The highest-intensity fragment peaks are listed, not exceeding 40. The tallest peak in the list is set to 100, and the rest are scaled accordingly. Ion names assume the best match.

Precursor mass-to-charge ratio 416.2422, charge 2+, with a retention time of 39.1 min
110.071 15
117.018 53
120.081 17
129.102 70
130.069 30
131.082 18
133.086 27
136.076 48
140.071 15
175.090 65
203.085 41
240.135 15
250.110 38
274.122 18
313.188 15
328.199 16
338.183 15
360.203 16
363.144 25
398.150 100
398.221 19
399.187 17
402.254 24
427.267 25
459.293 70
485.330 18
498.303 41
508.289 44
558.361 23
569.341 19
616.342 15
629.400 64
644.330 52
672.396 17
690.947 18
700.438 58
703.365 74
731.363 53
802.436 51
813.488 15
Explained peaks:
175.09 a2
203.09 b2
274.12 b3
313.19 y3-H2O
328.20 int(KQA)
427.27 int(AVKQ)
459.29 y4
558.36 y5
629.40 y6
700.44 y7
Candidate sequences:
* MAAVKQAL: very high
Modified residues: none
Error: +1.7 ppm
Share of listed intensity explained: 29%
Protein's organism: Homo sapiens
Stretches of unproven order: K5-L8

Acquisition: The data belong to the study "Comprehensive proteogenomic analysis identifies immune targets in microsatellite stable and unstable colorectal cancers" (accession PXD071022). Taxonomy: Homo sapiens. There was no protease digestion in this experiment. Instrument used: Orbitrap Ascend.